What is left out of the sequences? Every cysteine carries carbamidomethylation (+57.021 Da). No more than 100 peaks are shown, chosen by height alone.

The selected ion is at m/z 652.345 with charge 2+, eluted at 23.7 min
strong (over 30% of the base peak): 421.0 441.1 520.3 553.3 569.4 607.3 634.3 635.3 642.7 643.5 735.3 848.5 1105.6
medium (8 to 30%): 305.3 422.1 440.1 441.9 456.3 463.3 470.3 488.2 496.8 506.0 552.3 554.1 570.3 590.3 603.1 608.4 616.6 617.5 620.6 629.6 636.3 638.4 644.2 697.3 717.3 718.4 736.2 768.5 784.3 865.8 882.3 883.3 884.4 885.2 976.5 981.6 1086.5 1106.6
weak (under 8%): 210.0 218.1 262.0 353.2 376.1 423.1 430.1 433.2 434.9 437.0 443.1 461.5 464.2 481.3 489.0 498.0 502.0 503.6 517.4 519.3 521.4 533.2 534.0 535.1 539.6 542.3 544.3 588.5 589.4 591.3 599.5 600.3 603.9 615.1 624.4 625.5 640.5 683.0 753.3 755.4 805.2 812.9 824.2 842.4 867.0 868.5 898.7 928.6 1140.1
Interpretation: VVEQLQSGSASAK (99%)
Modified residues: none
Formula: C54H94N16O21
Share of listed intensity explained: 45%
Backbone bonds with an ion: 11 of 12
Residues the ladder does not order: A12-K13
Labelled peaks: y2 218.1, y3 305.3, y4 376.1, y5 463.3, y6 520.3, y7 607.3, y8 735.3, y9 848.5, y10 976.5, y11 1105.6, y11++ 553.3, y12++ 603.1, b4 456.3, b5 569.4, b6 697.3, b7 784.3, b9 928.6, b11 1086.5, y7-NH3 590.3, y8-NH3 718.4, b5-NH3 552.3, b10-H2O 981.6, precursor-H2O++ 643.5, y6 M+1 521.4, b5 M+1 570.3, y7 M+1 608.4, y8 M+1 736.2, y11 M+1 1106.6

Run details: Digest: trypsin. Spectra were acquired by CID fragmentation. Low-resolution MS/MS; allow 0.5 m/z on fragment masses.